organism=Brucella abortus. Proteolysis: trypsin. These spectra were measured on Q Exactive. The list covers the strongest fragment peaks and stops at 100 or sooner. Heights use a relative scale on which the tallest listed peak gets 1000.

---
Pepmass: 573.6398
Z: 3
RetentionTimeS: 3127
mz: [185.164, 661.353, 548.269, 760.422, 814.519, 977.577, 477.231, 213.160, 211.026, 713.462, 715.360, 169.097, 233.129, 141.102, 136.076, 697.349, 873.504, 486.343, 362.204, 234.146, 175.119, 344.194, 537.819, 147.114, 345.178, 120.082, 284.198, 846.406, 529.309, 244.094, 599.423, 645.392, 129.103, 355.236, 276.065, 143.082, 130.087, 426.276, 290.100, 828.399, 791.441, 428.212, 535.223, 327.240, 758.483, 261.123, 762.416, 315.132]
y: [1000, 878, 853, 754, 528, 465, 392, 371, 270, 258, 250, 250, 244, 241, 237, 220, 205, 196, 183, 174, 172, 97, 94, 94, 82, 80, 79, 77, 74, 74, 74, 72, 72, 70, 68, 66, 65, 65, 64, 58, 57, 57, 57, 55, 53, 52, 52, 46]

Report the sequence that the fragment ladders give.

Neutral precursor mass: 1717.898 Da, from m/z 573.6398 at charge 3+.

y ladder, read from the C-terminal end, beginning with water plus a proton (19.018):
y1 147.114: +128.096 = K
y2 234.146: +87.032 = S
y3 362.204: +128.058 = Q
y4 477.231: +115.027 = D
y5 548.269: +71.038 = A
y6 661.353: +113.084 = L/I
y7 760.422: +99.069 = V
y8 873.504: +113.082 = L/I
Delta (MH+ - last y): 845.40 = a gap (residues unknown)

b series, N-terminal residue first, counted from a proton (1.007):
b2 213.160: +212.153 = perhaps L/I + V (order unknown)
b3 284.198: +71.038 = A
b4 355.236: +71.038 = A
b5 426.276: +71.040 = A
b(n) 715.360: +289.084 = perhaps C(+57.02) + E (order unknown)
b(n) 846.406: +131.046 = M

Reading, N- to C-terminus: <212.153>AAA<289.084>MLVLADQSK (unresolved stretches are given as masses). L is written for L/I.

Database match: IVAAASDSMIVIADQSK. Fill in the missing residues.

212.153 Da is IV, whose residues add up to 212.152.
289.084 Da is SDS, whose residues add up to 289.091.
Calculated mass 1717.892 Da; observed 1717.898 Da.

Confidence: almost certain, 99%
Ions assigned:
y1-H2O	129.103
y1-NH3	130.087
internal AA	143.082
y1	147.114
a2	185.164
b2	213.160
y2	234.146
internal DQ	244.094
b3	284.198
internal SDS	290.100
internal ADQ	315.132
a4	327.240
y3-H2O	344.194
y3-NH3	345.178
b4	355.236
y3	362.204
b5	426.276
internal IADQ	428.212
y4	477.231
y5	548.269
y6	661.353
b8-H2O	697.349
b8	715.360
y7	760.422
b9-H2O	828.399
b9	846.406
y8	873.504
Likely also present: APYTNILVVR (2+), giving b2 169.097, y1 175.119, y4 486.343, y5 599.423, y7 814.519, y8 977.577